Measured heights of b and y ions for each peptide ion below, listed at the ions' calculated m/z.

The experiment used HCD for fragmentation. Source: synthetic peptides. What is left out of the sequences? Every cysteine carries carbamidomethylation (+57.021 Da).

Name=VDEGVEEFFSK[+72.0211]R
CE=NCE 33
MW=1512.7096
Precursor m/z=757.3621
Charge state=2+
(175.119 m/z, 166) (y1)
(215.103 m/z, 344) (b2)
(344.145 m/z, 69) (b3)
(375.235 m/z, 64) (y2)
(401.167 m/z, 238) (b4)
(462.267 m/z, 229) (y3)
(500.235 m/z, 31) (b5)
(609.336 m/z, 287) (y4)
(629.278 m/z, 16) (b6)
(756.404 m/z, 418) (y5)
(885.446 m/z, 426) (y6)
(1014.489 m/z, 999) (y7)
(1113.557 m/z, 133) (y8)
(1170.579 m/z, 341) (y9)
(1299.622 m/z, 104) (y10)
(1414.649 m/z, 103) (y11)
$$$$

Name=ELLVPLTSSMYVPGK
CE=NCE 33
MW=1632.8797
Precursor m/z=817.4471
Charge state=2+
(147.113 m/z, 46) (y1)
(204.134 m/z, 56) (y2)
(243.134 m/z, 999) (b2)
(301.187 m/z, 468) (y3)
(356.218 m/z, 579) (b3)
(400.255 m/z, 74) (y4)
(455.286 m/z, 39) (b4)
(552.339 m/z, 4) (b5)
(563.319 m/z, 41) (y5)
(590.308 m/z, 48) (y11^2)
(639.842 m/z, 8) (y12^2)
(694.359 m/z, 25) (y6)
(766.471 m/z, 3) (b7)
(868.423 m/z, 37) (y8)
(969.471 m/z, 98) (y9)
(1082.555 m/z, 36) (y10)
(1179.608 m/z, 516) (y11)
(1278.676 m/z, 44) (y12)
(1391.760 m/z, 13) (y13)
$$$$

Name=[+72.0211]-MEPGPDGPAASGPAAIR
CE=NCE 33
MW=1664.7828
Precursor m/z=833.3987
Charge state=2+
(175.119 m/z, 106) (y1)
(288.203 m/z, 72) (y2)
(359.240 m/z, 44) (y3)
(455.759 m/z, 23) (y10^2)
(484.270 m/z, 15) (y11^2)
(527.330 m/z, 58) (y5)
(584.352 m/z, 158) (y6)
(590.309 m/z, 203) (y13^2)
(618.820 m/z, 120) (y14^2)
(667.347 m/z, 999) (y15^2)
(671.383 m/z, 301) (y7)
(731.868 m/z, 28) (y16^2)
(742.421 m/z, 193) (y8)
(813.458 m/z, 42) (y9)
(910.510 m/z, 287) (y10)
(967.532 m/z, 451) (y11)
(1082.559 m/z, 56) (y12)
(1179.612 m/z, 130) (y13)
(1236.633 m/z, 115) (y14)
(1333.686 m/z, 175) (y15)
(1462.729 m/z, 14) (y16)
$$$$

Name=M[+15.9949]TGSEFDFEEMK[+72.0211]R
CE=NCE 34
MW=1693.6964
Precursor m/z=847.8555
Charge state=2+
(175.119 m/z, 715) (y1)
(249.090 m/z, 706) (b2)
(306.112 m/z, 100) (b3)
(375.235 m/z, 194) (y2)
(393.144 m/z, 100) (b4)
(506.276 m/z, 295) (y3)
(522.186 m/z, 25) (b5)
(635.318 m/z, 432) (y4)
(764.361 m/z, 449) (y5)
(911.429 m/z, 999) (y6)
(1026.456 m/z, 939) (y7)
(1173.525 m/z, 886) (y8)
(1302.567 m/z, 375) (y9)
(1389.599 m/z, 345) (y10)
(1446.621 m/z, 676) (y11)
(1547.668 m/z, 125) (y12)
$$$$

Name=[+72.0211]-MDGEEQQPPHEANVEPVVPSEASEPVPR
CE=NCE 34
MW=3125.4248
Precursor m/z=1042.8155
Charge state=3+
(175.119 m/z, 110) (y1)
(272.172 m/z, 57) (y2)
(468.293 m/z, 120) (y4)
(534.770 m/z, 110) (y10^2)
(584.304 m/z, 33) (y11^2)
(597.336 m/z, 25) (y5)
(682.364 m/z, 37) (y13^2)
(684.367 m/z, 45) (y6)
(755.405 m/z, 76) (y7)
(884.447 m/z, 41) (y8)
(971.479 m/z, 95) (y9)
(1068.532 m/z, 999) (y10)
(1070.537 m/z, 157) (y20^2)
(1119.063 m/z, 149) (y21^2)
(1167.600 m/z, 116) (y11)
(1266.669 m/z, 46) (y12)
(1363.722 m/z, 424) (y13)
(1492.764 m/z, 62) (y14)
$$$$

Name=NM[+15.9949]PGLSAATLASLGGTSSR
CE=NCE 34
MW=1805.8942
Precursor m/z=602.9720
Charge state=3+
(175.119 m/z, 288) (y1)
(262.086 m/z, 272) (b2)
(450.231 m/z, 43) (y4)
(507.252 m/z, 220) (y5)
(529.244 m/z, 77) (b5)
(564.274 m/z, 999) (y6)
(616.276 m/z, 31) (b6)
(677.358 m/z, 178) (y7)
(687.313 m/z, 76) (b7)
(758.350 m/z, 64) (b8)
(764.390 m/z, 472) (y8)
(835.427 m/z, 342) (y9)
(859.398 m/z, 130) (b9)
(948.511 m/z, 40) (y10)
(972.482 m/z, 37) (b10)
$$$$

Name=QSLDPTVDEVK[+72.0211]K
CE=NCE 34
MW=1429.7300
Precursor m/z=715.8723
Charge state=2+
(147.113 m/z, 508) (y1)
(216.098 m/z, 191) (b2)
(329.182 m/z, 140) (b3)
(347.229 m/z, 999) (y2)
(444.209 m/z, 134) (b4)
(541.262 m/z, 666) (b5)
$$$$

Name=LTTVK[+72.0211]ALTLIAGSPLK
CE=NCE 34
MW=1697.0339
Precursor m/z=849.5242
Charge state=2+
(147.113 m/z, 171) (y1)
(215.139 m/z, 177) (b2)
(260.197 m/z, 62) (y2)
(316.187 m/z, 123) (b3)
(357.250 m/z, 545) (y3)
(415.255 m/z, 83) (b4)
(444.282 m/z, 163) (y4)
(501.303 m/z, 312) (y5)
(572.340 m/z, 465) (y6)
(599.376 m/z, 49) (b11^2)
(642.400 m/z, 36) (y12^2)
(685.424 m/z, 305) (y7)
(798.508 m/z, 254) (y8)
(799.492 m/z, 147) (b7)
(899.556 m/z, 520) (y9)
(1012.640 m/z, 657) (y10)
(1013.624 m/z, 399) (b9)
(1083.677 m/z, 999) (y11)
(1283.793 m/z, 843) (y12)
(1382.862 m/z, 114) (y13)
(1483.909 m/z, 86) (y14)
$$$$

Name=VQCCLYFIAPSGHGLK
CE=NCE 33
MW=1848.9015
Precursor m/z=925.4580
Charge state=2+
(147.113 m/z, 420) (y1)
(228.134 m/z, 414) (b2)
(317.218 m/z, 174) (y3)
(388.165 m/z, 164) (b3)
(454.277 m/z, 174) (y4)
(511.299 m/z, 93) (y5)
(598.331 m/z, 95) (y6)
(695.383 m/z, 999) (y7)
(766.421 m/z, 903) (y8)
(879.505 m/z, 410) (y9)
(1026.573 m/z, 542) (y10)
(1189.636 m/z, 478) (y11)
(1302.720 m/z, 121) (y12)
(1462.751 m/z, 129) (y13)
(1622.782 m/z, 86) (y14)
$$$$

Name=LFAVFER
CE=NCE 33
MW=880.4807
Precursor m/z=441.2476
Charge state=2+
(175.119 m/z, 410) (y1)
(261.160 m/z, 62) (b2)
(304.162 m/z, 69) (y2)
(451.230 m/z, 619) (y3)
(768.404 m/z, 999) (y6)
$$$$

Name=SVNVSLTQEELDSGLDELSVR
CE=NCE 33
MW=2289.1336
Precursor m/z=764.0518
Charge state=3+
(175.119 m/z, 425) (y1)
(187.108 m/z, 323) (b2)
(274.187 m/z, 115) (y2)
(301.151 m/z, 597) (b3)
(302.177 m/z, 54) (y5^2)
(361.219 m/z, 376) (y3)
(400.219 m/z, 226) (b4)
(474.303 m/z, 409) (y4)
(487.251 m/z, 74) (b5)
(603.346 m/z, 438) (y5)
(701.383 m/z, 70) (b7)
(718.373 m/z, 999) (y6)
(831.457 m/z, 287) (y7)
(888.479 m/z, 673) (y8)
(958.484 m/z, 92) (b9)
(975.511 m/z, 835) (y9)
(1090.537 m/z, 825) (y10)
(1203.622 m/z, 340) (y11)
(1332.664 m/z, 143) (y12)
(1461.707 m/z, 110) (y13)
$$$$

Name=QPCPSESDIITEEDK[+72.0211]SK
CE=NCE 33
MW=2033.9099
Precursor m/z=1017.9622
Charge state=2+
(147.113 m/z, 136) (y1)
(226.119 m/z, 126) (b2)
(234.145 m/z, 378) (y2)
(434.261 m/z, 442) (y3)
(549.288 m/z, 348) (y4)
(678.330 m/z, 399) (y5)
(807.373 m/z, 268) (y6)
(825.391 m/z, 220) (y14^2)
(908.421 m/z, 999) (y7)
(1021.505 m/z, 588) (y8)
(1134.589 m/z, 198) (y9)
(1249.616 m/z, 244) (y10)
(1336.648 m/z, 496) (y11)
(1649.775 m/z, 335) (y14)
$$$$

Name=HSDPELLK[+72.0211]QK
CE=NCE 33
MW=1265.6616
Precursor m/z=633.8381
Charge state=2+
(147.113 m/z, 738) (y1)
(225.098 m/z, 703) (b2)
(275.171 m/z, 196) (y2)
(340.125 m/z, 829) (b3)
(340.156 m/z, 68) (b6^2)
(475.287 m/z, 418) (y3)
(566.221 m/z, 85) (b5)
(588.372 m/z, 196) (y4)
(679.305 m/z, 186) (b6)
(701.456 m/z, 190) (y5)
(792.389 m/z, 338) (b7)
(927.551 m/z, 999) (y7)
(992.505 m/z, 216) (b8)
(1042.578 m/z, 235) (y8)
(1120.563 m/z, 70) (b9)
(1129.610 m/z, 490) (y9)
$$$$